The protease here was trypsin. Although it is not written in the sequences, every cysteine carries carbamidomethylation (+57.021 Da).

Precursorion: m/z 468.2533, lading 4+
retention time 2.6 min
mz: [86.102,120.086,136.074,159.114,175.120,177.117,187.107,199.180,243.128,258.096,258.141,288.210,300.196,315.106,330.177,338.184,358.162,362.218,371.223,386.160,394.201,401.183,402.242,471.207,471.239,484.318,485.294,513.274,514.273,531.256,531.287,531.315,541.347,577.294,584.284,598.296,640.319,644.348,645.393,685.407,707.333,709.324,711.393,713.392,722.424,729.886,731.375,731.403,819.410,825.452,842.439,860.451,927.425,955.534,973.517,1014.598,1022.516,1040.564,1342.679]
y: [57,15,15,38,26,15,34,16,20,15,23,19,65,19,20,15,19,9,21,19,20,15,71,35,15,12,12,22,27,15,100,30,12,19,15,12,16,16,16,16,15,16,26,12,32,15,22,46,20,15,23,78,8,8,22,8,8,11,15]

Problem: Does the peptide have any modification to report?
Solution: The answer is no.

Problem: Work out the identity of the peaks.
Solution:
mz,ion
175.12,y1 +R
402.24,y3 +NL
531.29,y4 +E
731.40,y6 +SL
860.45,y7 +E
973.52,y8 +I
187.11,b2 +SV
300.20,b3 +L
484.32,b5 +IA
513.27,y4-H2O
713.39,y6-H2O
842.44,y7-H2O
955.53,y8-H2O
159.11,a2

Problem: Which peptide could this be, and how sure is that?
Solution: SVLIAGPCVIESLENLR (0.99)

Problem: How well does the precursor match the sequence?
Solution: A theoretical m/z of 468.2580 puts the error at -10.1 ppm.

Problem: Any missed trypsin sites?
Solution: No missed cleavages.